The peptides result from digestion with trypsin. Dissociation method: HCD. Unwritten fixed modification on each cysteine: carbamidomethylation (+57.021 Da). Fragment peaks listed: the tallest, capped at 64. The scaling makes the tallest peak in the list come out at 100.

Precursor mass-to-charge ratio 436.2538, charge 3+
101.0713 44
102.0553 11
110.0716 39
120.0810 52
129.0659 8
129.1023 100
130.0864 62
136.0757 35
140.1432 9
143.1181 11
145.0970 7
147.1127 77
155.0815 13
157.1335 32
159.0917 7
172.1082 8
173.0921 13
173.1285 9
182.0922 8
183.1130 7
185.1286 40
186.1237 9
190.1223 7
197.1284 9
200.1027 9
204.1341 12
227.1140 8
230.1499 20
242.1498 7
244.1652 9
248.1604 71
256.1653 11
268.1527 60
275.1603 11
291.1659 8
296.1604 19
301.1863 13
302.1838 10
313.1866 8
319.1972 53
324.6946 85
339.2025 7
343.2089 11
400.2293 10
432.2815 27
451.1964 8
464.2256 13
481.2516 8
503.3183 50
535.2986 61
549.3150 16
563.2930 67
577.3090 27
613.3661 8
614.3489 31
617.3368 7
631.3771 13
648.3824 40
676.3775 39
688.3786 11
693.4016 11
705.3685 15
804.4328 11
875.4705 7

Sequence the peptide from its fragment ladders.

With a charge of 3+, the precursor at m/z 436.2538 amounts to 1305.740 Da as a neutral molecule.

Stepping through the y ions from the C-terminus, beginning from water plus a proton (19.018):
y1 147.1127: +128.0949 = K
y2 248.1604: +101.0477 = T
y3 319.1972: +71.0368 = A
y4 432.2815: +113.0843 = L/I
y5 503.3183: +71.0368 = A
y6 631.3771: +128.0588 = Q
Gap from the last y ion to MH+: 675.37 = residues not identified by this step

Series: b; read from: N-terminus; start: a proton (1.007):
b ion 343.2089: +342.2016 = residues not identified by this step
b ion 400.2293: +57.0204 = G
b ion 563.2930: +163.0637 = Y
b ion 676.3775: +113.0845 = L/I
b ion 804.4328: +128.0553 = Q
b ion 875.4705: +71.0377 = A

Result: {342.2016}GYLQALATK, incomplete where a mass is shown. L = Leu or Ile.

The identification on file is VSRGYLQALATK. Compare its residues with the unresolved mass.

VSR weighs 342.202, for the gap of 342.2016.
The peptide's calculated mass is 1305.740 Da.

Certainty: firm
Assigned peaks: 101.0713 (imm Q); 129.1023 (y1-18); 130.0864 (y1-17); 136.0757 (imm Y); 145.0970 (int(AT-28)); 147.1127 (y1); 155.0815 (int(AT-18)); 157.1335 (int(AL-28)); 172.1082 (b3(2+)); 173.0921 (int(AT)); 185.1286 (int(AL)); 200.1027 (int(QA)); 230.1499 (y2-18); 242.1498 (int(LQ)); 248.1604 (y2); 256.1653 (int(ALA)); 301.1863 (y3-18); 313.1866 (int(LQA)); 319.1972 (y3); 343.2089 (b3); 400.2293 (b4); 432.2815 (y4); 464.2256 (int(SRGY)); 503.3183 (y5); 535.2986 (a5); 563.2930 (b5); 613.3661 (y6-18); 614.3489 (y6-17); 631.3771 (y6); 648.3824 (a6); 676.3775 (b6); 804.4328 (b7); 875.4705 (b8)